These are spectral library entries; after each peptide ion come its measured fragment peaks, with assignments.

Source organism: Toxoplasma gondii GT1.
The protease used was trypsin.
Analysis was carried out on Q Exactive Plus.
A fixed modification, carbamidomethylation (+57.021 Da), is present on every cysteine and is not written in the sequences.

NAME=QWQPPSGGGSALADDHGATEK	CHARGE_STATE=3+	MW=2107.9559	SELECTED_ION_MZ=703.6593
|Mass|int|Annotation|
|---:|---:|---:|
|833.885|100|y18++|
|171.076|36||
|785.359|27|y17++|
|425.192|24|b3-H2O+|
|298.118|23|b2-NH3+|
|642.320|22|y6+|
|315.144|22|b2+|
|556.260|22|y18+++|
|270.123|22||
|943.408|21|y9+|
|287.150|21|a2+|
|1051.464|20||
|1130.523|17||
|443.202|16|b3+|
|824.882|15|y18-H2O++|
|650.795|15||
|297.132|15|b2-H2O+|
|694.826|14||
|147.113|14|y1+|
|505.259|14|y5+|
|872.365|13|y8+|
|694.330|12||
|1056.494|11|y10+|
|572.280|10||
|910.429|9||
|1025.460|9||
|888.914|9|y19-H2O++|
|428.287|9||
|426.182|9||
|757.354|9|y7+|
|1129.505|7||
|645.787|7||
|760.834|7||
|611.280|6||
|377.203|6|y3+|
|736.832|6|y16++|
|770.344|6||
|280.107|6||
|751.831|5||
|776.357|5|y17-H2O++|
|208.108|5||
|234.144|5||
|269.139|5||
|650.295|5||
|244.127|5|y5-H2O++|
|357.213|5||
|523.909|5||
|724.362|5||
|159.090|5|immonium W|
|1569.722|5|y17+|
|209.092|4||
|260.195|4||
|175.119|3||
|522.237|3||
|697.654|3|p-H2O+++|
|687.308|3||
|1026.449|3||
|1088.579|3||
|235.144|3||
|610.273|3||
|496.220|3||
|873.381|3||
|1143.559|3||
|839.391|2||
Probability: 99%

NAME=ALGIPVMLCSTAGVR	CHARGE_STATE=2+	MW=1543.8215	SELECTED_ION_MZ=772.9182
|Mass|int|Annotation|
|---:|---:|---:|
|1190.598|100|y11+|
|242.149|54|b3+|
|994.478|21|y9+|
|327.238|20|a4+|
|143.117|17||
|185.128|17|b2+|
|595.804|13|y11++|
|197.128|13|internal PV|
|863.442|12|y8+|
|169.133|12|internal PV-CO|
|157.133|11|a2+|
|750.355|11|y7+|
|328.168|7|internal PVM|
|1093.540|5|y10+|
|355.232|5|b4+|
|590.327|5|y6+|
|175.119|4|y1+|
|272.171|3||
|844.486|3||
|310.210|1|internal IPV|
|1071.616|1||
|371.236|1||
|1173.550|1||
|584.350|1||
|1360.689|1||
|253.191|1||
|697.431|1||
|441.250|1|internal IPVM|
|136.075|1||
|957.577|1||
Probability: 99%

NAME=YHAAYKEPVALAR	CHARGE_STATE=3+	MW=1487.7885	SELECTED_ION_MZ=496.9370
|Mass|int|Annotation|
|---:|---:|---:|
|175.119|100|y1+|
|129.102|89||
|136.076|87|immonium Y|
|120.081|63||
|487.299|62||
|600.383|49||
|359.240|48|y3+|
|147.113|44||
|808.381|41||
|626.397|41|y6+|
|532.273|40||
|110.072|39|immonium H|
|201.123|38||
|667.341|37||
|251.102|37||
|143.117|36||
|159.112|36||
|199.180|35||
|419.188|31||
|716.337|28||
|157.133|26||
|301.128|26|b2+|
|430.278|25|y4+|
|130.086|25||
|197.128|23||
|169.134|21||
|216.098|21||
|695.332|20||
|215.139|20||
|504.278|19||
|278.153|19||
|221.103|18||
|173.129|18||
|290.145|17||
|187.144|16||
|313.703|16|y6++|
|443.203|16|b4+|
|751.402|16||
|479.239|15||
|202.081|15||
|668.336|15||
|658.854|14||
|204.135|14||
|288.203|14||
|243.134|14||
|227.175|13||
|315.166|13||
|158.092|13|y1-NH3+|
|529.347|13|y5+|
|183.149|13||
|325.185|11||
|159.091|10||
|217.082|8||
|185.165|8||
|157.061|8||
|592.274|8||
|235.108|8||
|133.043|8||
|501.245|8||
|212.103|8||
|391.193|8||
|793.407|8||
|211.144|8||
|459.270|8||
Probability: 99%